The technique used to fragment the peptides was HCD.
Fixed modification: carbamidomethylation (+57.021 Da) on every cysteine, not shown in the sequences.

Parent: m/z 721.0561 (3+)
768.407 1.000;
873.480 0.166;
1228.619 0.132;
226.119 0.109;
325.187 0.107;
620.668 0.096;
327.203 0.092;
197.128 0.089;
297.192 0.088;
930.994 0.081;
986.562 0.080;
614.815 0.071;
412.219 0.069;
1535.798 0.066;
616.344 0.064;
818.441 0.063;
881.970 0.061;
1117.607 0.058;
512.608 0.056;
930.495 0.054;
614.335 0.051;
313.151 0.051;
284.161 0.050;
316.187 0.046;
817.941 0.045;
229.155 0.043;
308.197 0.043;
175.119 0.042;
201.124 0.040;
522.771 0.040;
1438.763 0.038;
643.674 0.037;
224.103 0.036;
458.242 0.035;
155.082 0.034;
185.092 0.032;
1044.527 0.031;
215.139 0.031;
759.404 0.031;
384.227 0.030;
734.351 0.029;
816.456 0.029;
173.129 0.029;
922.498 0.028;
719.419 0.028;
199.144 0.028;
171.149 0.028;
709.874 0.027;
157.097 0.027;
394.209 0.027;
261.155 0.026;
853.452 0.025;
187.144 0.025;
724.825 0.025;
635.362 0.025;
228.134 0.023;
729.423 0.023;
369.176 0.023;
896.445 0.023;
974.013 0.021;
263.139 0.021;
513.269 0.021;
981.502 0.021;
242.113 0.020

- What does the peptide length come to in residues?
  Number of residues: 21.

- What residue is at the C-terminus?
  Arginine, R.

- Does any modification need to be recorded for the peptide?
  Negative.

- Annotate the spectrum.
  175.119 → y1 +R
1044.527 → y9
522.771 → y9 2+
1228.619 → y11 +PS
614.815 → y11 2+
1438.763 → y13 +PL
1535.798 → y14 +P
768.407 → y14 2+
817.941 → y15 2+ +V
853.452 → y16 2+ +A
881.970 → y17 2+ +G
930.495 → y18 2+ +P
620.668 → y18 3+
974.013 → y19 2+ +S
215.139 → b2 +LT
759.404 → y14-H2O 2+
197.128 → b2-H2O
284.161 → b3-H2O
187.144 → a2
155.082 → PG internal
157.097 → SP-CO internal
185.092 → SP internal
224.103 → SPG-H2O internal
226.119 → PGA internal
228.134 → GAV internal
242.113 → SPG internal
308.197 → PPL internal
313.151 → SPGA internal
325.187 → PGAV internal
369.176 → PSPS internal
818.441 → y15 2+ isotope
930.994 → y18 2+ isotope

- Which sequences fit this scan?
  1) LTSPGAVPPLPSPSKEEEGLR (high, 99%)